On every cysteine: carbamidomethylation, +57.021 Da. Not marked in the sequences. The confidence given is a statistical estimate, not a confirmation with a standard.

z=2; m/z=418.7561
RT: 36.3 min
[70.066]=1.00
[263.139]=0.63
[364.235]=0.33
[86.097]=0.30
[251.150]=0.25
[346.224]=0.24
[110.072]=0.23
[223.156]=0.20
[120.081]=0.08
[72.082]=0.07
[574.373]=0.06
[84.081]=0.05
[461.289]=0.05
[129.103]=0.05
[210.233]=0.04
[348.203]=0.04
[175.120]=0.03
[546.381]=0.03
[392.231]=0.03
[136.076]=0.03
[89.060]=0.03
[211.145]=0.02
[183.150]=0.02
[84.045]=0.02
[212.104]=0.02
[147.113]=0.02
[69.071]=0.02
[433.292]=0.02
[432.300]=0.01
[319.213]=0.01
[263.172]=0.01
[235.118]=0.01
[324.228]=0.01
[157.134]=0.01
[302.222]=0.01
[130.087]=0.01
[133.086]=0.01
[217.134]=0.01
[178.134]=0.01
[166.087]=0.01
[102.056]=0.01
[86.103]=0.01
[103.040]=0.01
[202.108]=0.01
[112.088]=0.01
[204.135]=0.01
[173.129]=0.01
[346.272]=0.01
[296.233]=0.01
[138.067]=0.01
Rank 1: HIIPIPF (0.90)
Formula: C43H65N9O8 | Bond coverage: 5 of 6 | Cleavage: one end was not made by the enzyme | Order not shown by the fragments: H1-I2
Peak assignments:
* 70.066 = imm(P)
* 263.139 = y2
* 364.235 = b3
* 86.097 = imm(L/I)
* 251.150 = b2
* 346.224 = b3-H2O
* 110.072 = imm(H)
* 223.156 = a2
* 120.081 = imm(F)
* 574.373 = b5
* 461.289 = b4
* 546.381 = a5
* 211.145 = int IP
* 183.150 = int IP-CO
* 433.292 = a4
* 324.228 = int IIP
* 166.087 = y1

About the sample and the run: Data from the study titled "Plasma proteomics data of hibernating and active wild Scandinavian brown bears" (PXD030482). Taxonomy: Ursus arctos arctos. EDTA plasma denatured with deoxycholate, reduced, alkylated, 50K MWCO filtration, permeate trypsin digested, StageTip desalted; nanoLC (C18, 60 min gradient) Q Exactive HF, data-dependent top-20 HCD, positive mode. Conditions of this sample: material: blood plasma (EDTA); extract: 50K MWCO filter permeate. Enzyme: trypsin. The spectra come from Q Exactive HF, and fragmentation was by HCD.